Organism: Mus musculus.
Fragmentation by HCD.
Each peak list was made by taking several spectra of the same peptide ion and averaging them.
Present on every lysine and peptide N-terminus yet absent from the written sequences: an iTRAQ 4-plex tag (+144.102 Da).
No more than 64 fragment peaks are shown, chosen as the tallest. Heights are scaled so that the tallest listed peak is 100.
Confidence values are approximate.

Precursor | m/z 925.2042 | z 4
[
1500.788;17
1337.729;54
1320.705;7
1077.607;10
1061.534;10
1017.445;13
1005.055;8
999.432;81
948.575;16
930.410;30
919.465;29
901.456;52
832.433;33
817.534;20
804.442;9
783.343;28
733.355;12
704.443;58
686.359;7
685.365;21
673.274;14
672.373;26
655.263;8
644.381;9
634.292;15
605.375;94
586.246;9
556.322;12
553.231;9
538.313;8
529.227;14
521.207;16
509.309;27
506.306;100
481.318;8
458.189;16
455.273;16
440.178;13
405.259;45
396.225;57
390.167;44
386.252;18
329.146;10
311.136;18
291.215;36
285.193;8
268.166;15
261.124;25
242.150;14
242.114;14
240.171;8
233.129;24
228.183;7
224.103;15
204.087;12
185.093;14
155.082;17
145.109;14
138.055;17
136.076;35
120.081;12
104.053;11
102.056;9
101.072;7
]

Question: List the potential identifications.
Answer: LQS(ph)TEFSPSGSEAGSPGLQIYPYEMLVVTNK (confidence 90%); or LQST(ph)EFSPSGSEAGSPGLQIYPYEMLVVTNK (confidence 10%)

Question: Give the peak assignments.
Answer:
- 101.072: immonium Q
- 102.056: immonium E
- 104.053: immonium M
- 120.081: immonium F
- 136.076: immonium Y
- 145.109: whole tag
- 155.082: internal PG
- 185.093: internal SP
- 224.103: internal PSG-H2O
- 233.129: internal YP-CO
- 242.114: internal PSG
- 242.150: internal LQ
- 261.124: internal YP
- 268.166: internal PGL
- 291.215: y1
- 329.146: internal SPSG
- 386.252: b2
- 390.167: internal PYE
- 396.225: internal PGLQ
- 405.259: y2
- 455.273: b3-H3PO4
- 458.189: internal PSGSE
- 506.306: y3
- 509.309: internal PGLQI
- 521.207: internal PYEM
- 529.227: internal PSGSEA
- 553.231: internal YPYE
- 556.322: b4-H3PO4
- 605.375: y4
- 634.292: internal PYEML
- 672.373: internal PGLQIY
- 685.365: b5-H3PO4
- 686.359: b5-H3PO4 M+1
- 704.443: y5
- 733.355: internal PYEMLV
- 783.343: b5
- 817.534: y6
- 832.433: b6-H3PO4
- 919.465: b7-H3PO4
- 930.410: b6
- 948.575: y7
- 999.432: b7-H2O
- 1005.055: y16++
- 1017.445: b7
- 1077.607: y8
- 1320.705: y10-NH3
- 1337.729: y10
- 1500.788: y11

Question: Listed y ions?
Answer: y1, y2, y3, y4, y5, y6, y7, y8, y10, y11 and y16.